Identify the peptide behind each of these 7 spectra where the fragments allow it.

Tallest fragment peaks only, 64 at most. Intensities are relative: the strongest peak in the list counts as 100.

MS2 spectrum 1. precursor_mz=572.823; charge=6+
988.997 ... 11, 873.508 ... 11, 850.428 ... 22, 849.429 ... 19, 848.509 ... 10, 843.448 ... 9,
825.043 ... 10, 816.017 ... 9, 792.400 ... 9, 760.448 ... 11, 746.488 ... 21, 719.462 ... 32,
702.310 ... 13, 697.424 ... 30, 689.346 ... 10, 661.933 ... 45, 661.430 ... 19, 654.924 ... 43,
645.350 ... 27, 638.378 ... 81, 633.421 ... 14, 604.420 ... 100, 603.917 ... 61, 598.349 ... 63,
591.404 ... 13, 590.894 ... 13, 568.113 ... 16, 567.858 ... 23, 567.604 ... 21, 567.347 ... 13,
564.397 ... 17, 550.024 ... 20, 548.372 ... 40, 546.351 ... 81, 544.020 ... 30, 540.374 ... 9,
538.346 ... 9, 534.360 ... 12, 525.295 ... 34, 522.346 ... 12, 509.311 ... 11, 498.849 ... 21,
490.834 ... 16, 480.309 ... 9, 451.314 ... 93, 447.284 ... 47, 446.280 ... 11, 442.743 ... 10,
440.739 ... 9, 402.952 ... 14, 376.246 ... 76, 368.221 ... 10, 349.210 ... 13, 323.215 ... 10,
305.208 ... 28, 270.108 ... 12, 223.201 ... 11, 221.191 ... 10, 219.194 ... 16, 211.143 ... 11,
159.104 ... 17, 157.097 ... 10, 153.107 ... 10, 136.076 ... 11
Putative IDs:
- [iTRAQ8plex]-AAVVGDTVGDPFK[iTRAQ8plex]DTSGPALNIVM[Oxidation]K[iTRAQ8plex] as its M+1 isotope (0.60)
- [iTRAQ8plex]-AAVVGDTVGDPFK[iTRAQ8plex]DTSGPALN[Deamidated]IVM[Oxidation]K[iTRAQ8plex] (0.10)
Assigned peaks for the first candidate:
  270.108 int. GDP
  305.208 cleaved tag
  349.210 y3++
  376.246 b1
  447.284 b2
  451.314 y1
  546.351 b3
  598.349 y2
  633.421 y3-CH4SO
  697.424 y3

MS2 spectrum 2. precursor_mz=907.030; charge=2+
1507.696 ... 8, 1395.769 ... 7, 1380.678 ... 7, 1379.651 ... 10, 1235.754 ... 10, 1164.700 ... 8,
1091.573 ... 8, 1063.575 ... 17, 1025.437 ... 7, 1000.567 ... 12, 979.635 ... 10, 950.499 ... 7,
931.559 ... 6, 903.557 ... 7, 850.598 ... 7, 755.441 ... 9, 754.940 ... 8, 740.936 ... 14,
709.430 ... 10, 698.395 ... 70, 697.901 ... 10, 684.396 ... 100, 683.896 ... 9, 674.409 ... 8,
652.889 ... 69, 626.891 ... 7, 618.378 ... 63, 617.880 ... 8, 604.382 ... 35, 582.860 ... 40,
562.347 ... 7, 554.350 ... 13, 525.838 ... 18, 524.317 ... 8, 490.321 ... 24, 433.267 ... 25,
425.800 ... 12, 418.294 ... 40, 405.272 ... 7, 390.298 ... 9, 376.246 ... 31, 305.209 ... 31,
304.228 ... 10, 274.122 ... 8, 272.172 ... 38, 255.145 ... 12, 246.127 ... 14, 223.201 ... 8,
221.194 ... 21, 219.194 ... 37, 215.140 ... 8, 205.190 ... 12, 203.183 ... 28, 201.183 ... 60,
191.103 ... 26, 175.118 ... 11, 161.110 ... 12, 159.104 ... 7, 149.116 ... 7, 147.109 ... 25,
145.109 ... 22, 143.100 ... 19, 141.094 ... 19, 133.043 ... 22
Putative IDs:
- [iTRAQ8plex]-IK[iTRAQ8plex]EAGGAC[Carbamidomethyl]LLTA as its M+1 isotope (0.99)
Assigned peaks:
  133.043 immonium C(cam)
  191.103 y2
  305.209 cleaved tag
  390.298 a1
  418.294 b1
  582.860 b6++
  618.378 b7++
  698.395 b8++
  754.940 b9++
  755.441 b9++ M+1
  850.598 b2
  979.635 b3
  1164.700 b6
  1235.754 b7
  1395.769 b8

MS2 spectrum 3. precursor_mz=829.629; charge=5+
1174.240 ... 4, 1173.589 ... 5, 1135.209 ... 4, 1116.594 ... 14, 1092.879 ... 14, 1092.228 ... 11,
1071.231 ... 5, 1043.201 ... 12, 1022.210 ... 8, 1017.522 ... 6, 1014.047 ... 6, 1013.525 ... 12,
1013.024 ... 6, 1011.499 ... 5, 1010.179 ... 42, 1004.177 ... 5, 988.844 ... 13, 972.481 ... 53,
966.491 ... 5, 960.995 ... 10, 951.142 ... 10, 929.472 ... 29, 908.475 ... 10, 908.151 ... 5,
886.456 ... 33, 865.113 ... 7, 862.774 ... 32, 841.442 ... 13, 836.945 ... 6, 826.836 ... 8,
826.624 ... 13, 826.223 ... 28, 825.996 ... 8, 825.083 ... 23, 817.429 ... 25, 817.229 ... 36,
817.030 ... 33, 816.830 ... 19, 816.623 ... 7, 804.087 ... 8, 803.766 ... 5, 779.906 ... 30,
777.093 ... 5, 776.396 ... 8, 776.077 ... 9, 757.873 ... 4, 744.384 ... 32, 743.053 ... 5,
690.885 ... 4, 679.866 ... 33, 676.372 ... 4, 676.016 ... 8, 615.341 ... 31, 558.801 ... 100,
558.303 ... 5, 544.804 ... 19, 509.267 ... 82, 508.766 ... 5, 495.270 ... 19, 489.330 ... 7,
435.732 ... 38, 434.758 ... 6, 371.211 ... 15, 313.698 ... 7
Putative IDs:
- [iTRAQ8plex]-AIHDEFVIEEALM[Oxidation]TTVHAM[Dioxidation]TATQAVVDSSSRK[iTRAQ8plex] (0.35)
Assigned peaks:
  313.698 b3++
  371.211 b4++
  434.758 y5++
  435.732 b5++
  489.330 b2
  509.267 b6++
  558.801 b7++
  615.341 b8++
  679.866 b9++
  690.885 y10++
  744.384 b10++
  776.077 y19+++
  779.906 b11++
  816.830 prec-CH4SO^5
  817.030 prec-CH4SO^5 M+1
  817.229 prec-CH4SO^5 M+2
  817.429 prec-CH4SO^5 M+3
  825.083 y20+++
  826.223 prec-NH3^5
  862.774 y21+++
  886.456 y22+++
  929.472 y23+++
  972.481 y24+++
  1010.179 y25+++
  1013.024 y16++
  1013.525 y16++ M+1
  1017.522 b6
  1043.201 y26+++
  1092.228 y27+++
  1092.879 b27+++
  1116.594 b7
  1173.589 y29+++

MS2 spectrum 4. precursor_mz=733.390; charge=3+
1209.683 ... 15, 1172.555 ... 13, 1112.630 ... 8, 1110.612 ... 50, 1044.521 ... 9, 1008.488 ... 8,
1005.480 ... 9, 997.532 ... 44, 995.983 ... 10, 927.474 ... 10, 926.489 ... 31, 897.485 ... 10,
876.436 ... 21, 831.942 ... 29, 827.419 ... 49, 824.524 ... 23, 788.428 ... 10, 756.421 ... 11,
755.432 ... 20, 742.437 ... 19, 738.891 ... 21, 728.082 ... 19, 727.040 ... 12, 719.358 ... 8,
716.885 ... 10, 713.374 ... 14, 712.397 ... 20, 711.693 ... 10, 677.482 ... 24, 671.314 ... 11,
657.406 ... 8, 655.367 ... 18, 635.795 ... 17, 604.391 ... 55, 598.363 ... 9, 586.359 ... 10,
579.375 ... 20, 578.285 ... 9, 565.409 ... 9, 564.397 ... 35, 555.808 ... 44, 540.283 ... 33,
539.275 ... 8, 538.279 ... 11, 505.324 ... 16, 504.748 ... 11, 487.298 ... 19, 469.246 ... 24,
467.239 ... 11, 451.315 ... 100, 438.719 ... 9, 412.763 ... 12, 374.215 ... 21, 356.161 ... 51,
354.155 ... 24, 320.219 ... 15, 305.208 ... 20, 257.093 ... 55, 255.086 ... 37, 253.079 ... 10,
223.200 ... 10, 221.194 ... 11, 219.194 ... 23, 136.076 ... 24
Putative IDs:
- [iTRAQ8plex]-EIQM[Oxidation]DAFDALYQK[iTRAQ8plex] as its M+2 isotope (0.55)
Assigned peaks:
  136.076 immonium Y
  451.315 y1
  579.375 y2
  727.040 prec-NH3+++
  742.437 y3
  1008.488 b6

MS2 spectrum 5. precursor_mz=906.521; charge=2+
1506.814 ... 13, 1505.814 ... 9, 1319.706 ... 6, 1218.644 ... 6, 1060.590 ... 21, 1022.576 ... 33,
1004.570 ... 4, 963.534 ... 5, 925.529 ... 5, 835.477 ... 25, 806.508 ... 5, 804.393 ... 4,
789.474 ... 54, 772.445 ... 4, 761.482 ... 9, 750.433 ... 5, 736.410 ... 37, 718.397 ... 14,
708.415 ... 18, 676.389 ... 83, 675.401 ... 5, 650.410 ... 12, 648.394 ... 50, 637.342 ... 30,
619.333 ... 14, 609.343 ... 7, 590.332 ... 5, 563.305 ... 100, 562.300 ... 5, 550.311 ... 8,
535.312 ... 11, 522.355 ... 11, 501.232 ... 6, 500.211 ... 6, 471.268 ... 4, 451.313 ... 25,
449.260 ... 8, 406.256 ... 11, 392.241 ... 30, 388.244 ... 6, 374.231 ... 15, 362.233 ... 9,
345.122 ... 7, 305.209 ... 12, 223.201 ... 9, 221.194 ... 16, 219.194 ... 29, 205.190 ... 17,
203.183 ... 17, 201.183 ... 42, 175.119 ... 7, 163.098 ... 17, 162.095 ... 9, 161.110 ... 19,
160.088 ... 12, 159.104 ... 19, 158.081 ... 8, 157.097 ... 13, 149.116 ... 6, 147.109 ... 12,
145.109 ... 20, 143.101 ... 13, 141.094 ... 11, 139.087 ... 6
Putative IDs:
- [iTRAQ8plex]-SVTSAPPPINAPQAR as its M+2 isotope (0.80)
Assigned peaks:
  175.119 y1
  392.241 b1
  471.268 y4
  750.433 b5
  963.534 y9
  1060.590 y10
  1218.644 y12
  1319.706 y13

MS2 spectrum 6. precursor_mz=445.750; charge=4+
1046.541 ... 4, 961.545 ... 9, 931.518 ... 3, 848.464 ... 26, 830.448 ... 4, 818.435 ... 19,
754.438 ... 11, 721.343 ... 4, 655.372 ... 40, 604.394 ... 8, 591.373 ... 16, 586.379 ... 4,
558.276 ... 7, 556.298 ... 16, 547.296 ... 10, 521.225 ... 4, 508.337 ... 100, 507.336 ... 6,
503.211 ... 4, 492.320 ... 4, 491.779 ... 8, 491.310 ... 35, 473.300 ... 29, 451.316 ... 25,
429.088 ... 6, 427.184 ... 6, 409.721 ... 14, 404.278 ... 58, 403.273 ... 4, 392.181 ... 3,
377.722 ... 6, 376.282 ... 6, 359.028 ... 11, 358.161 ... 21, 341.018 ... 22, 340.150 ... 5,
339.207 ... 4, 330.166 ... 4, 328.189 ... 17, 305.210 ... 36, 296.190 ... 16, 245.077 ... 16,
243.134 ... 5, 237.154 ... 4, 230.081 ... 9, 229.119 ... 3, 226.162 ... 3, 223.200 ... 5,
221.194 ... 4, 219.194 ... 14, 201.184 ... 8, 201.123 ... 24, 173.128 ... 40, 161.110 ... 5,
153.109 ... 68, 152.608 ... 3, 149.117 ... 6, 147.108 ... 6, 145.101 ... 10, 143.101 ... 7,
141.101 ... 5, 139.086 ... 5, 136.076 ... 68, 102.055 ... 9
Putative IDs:
- [iTRAQ8plex]-VSLEDLYM[Oxidation]GK[iTRAQ8plex] as its M+1 isotope (0.99)
Assigned peaks:
  102.055 immonium E
  136.076 immonium Y
  173.128 int. SL-CO
  201.123 int. SL
  226.162 y1++
  229.119 int. DL
  243.134 int. LE
  245.077 int. ED
  296.190 y3-CH4SO++
  305.210 cleaved tag
  328.189 y3++
  330.166 int. SLE
  340.150 int. LED-H2O
  358.161 int. LED
  376.282 a1
  377.722 y4-CH4SO++
  392.181 int. DLY
  404.278 b1
  409.721 y4++
  451.316 y1
  473.300 b2-H2O
  491.310 b2
  508.337 y2
  521.225 int. EDLY
  586.379 b3-H2O
  591.373 y3-CH4SO
  604.394 b3
  655.372 y3
  754.438 y4-CH4SO
  818.435 y4
  830.448 b5-H2O
  848.464 b5
  931.518 y5
  961.545 b6
  1046.541 y6

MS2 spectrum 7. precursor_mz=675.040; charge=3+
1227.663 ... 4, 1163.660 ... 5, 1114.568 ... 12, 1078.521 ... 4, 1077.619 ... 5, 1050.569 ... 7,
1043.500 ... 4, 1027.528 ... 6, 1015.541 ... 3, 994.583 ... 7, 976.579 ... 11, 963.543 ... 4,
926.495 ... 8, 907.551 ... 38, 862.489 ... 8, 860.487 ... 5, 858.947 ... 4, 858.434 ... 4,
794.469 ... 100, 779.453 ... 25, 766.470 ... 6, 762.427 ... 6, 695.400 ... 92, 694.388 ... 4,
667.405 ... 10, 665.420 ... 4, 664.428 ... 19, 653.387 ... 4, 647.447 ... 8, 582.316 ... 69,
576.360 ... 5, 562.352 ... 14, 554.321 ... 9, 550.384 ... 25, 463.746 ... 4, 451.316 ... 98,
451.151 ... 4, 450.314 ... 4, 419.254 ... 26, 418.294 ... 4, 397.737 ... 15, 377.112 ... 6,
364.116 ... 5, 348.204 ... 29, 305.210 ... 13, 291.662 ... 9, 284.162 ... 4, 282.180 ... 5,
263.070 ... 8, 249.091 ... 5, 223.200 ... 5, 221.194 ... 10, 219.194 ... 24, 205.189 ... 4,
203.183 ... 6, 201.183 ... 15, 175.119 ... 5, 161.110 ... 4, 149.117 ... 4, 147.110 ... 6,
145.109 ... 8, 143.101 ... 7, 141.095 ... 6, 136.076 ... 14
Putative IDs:
- [iTRAQ8plex]-NYLVLSTM[Oxidation]DNVK[iTRAQ8plex] as its M+2 isotope (0.99)
Assigned peaks:
  136.076 immonium Y
  249.091 int. TM[Oxidation]
  263.070 int. M[Oxidation]D
  305.210 cleaved tag
  364.116 int. TM[Oxidation]D
  377.112 int. M[Oxidation]DN
  419.254 b1
  451.151 int. STM[Oxidation]D
  451.316 y1
  463.746 y5++
  550.384 y2
  554.321 a2
  582.316 b2
  664.428 y3
  667.405 a3
  695.400 b3
  762.427 y4-NH3
  766.470 a4
  779.453 y4
  794.469 b4
  862.489 y5-CH4SO
  907.551 b5
  926.495 y5
  963.543 y6-CH4SO
  976.579 b6-H2O
  994.583 b6
  1027.528 y6
  1050.569 y7-CH4SO
  1077.619 b7-H2O
  1114.568 y7
  1163.660 y8-CH4SO

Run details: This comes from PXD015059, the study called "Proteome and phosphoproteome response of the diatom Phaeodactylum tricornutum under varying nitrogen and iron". The sample was taken from Phaeodactylum tricornutum. Protein cleavage by trypsin. Instrument used: LTQ Orbitrap Velos.